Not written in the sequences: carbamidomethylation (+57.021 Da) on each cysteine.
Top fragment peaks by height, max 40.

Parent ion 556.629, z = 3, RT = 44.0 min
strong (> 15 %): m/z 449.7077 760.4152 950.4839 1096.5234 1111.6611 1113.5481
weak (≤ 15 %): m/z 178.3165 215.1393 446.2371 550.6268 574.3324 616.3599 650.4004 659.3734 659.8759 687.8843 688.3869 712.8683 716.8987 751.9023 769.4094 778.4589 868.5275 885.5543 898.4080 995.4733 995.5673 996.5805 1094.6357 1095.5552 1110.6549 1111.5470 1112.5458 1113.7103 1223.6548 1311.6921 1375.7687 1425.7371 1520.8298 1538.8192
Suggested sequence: NLGGSKRISISTSGGSF
P(correct): 0.99
PTMs: none
Calculated monoisotopic mass: 1666.8638 Da
Explained intensity: 26%
Bond coverage: 9 of 16
Taxon: Homo sapiens
Residues whose order the peaks leave open: G3-S5, R7-T12
Assignments: 446.2371 c5, 550.6268 parent-H2O 3+, 574.3324 c6, 616.3599 c12 2+, 659.8759 c13 2+, 688.3869 c14 2+, 712.8683 z15 2+, 716.8987 c15 2+, 751.9023 b16 2+, 760.4152 c16 2+, 769.4094 z16 2+, 1095.5552 z11, 1223.6548 z12, 1311.6921 z13+H, 1375.7687 c14, 1425.7371 z15+H, 1538.8192 z16+H

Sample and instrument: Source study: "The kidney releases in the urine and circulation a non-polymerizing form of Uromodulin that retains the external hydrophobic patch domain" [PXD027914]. The analysed material came from Homo sapiens. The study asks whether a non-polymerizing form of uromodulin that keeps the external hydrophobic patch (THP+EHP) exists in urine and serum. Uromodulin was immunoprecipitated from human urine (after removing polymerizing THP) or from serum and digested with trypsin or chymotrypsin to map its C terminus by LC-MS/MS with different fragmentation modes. The proteins were cleaved with chymotrypsin. Which fragmentation method? EThcD.